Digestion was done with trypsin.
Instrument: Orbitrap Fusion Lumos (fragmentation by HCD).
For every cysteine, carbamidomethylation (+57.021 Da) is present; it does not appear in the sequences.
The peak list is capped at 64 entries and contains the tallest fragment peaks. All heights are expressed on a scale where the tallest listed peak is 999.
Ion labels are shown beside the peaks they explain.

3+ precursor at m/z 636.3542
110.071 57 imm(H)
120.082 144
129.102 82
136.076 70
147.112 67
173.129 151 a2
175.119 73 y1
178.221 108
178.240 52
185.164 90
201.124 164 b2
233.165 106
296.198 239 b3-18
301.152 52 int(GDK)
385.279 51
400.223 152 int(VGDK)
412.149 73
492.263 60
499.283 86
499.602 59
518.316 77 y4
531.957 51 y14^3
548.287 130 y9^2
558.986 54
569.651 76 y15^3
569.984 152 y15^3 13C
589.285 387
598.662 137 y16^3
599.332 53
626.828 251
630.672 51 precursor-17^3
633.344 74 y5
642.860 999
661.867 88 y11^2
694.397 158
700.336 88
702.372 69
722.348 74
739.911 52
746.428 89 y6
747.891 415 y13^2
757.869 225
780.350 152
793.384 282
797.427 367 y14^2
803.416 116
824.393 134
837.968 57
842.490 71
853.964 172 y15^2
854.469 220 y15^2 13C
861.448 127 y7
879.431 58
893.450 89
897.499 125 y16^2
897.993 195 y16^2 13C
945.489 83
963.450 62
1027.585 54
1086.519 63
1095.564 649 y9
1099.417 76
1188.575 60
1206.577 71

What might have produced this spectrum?
LSLVGDKVPHDLDMVLR 0.99
Probable second peptide in the scan: LFTFHADICTLPDTEK [z=3] - y1 = 147.112; y5 = 589.285; y6 = 702.372; y7 = 803.416; b8 = 945.489; y8 = 963.450